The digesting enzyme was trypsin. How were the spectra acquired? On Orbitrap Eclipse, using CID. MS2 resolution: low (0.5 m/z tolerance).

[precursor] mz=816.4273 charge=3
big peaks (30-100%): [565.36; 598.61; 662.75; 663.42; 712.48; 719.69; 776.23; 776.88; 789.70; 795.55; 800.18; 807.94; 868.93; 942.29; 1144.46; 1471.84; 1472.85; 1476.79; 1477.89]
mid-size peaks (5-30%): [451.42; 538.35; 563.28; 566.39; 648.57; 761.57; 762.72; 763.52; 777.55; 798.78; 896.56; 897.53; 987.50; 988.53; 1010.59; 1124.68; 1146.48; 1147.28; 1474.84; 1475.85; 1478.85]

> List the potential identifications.
[TMTpro]-YPYVC[Carbamidomethyl]HAELNAIM[Oxidation]NK[TMTpro]
ID confidence: 99%

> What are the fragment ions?
719.69: b9++ | 868.93: b12++ | 776.88: b10++ | 712.48: y3+ | 598.61: b7++ | 662.75: b8++ or y9++ | 942.29: y13++ or b13++ | 565.36: y2+ or b2+ | 1010.59: y6+ | 987.50: b5+ | 896.56: y5+ | 451.42: y1+ | 1124.68: b6+

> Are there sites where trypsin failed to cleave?
No missed cleavages.

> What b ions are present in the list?
b5, b6, b7, b9, b10 and b12.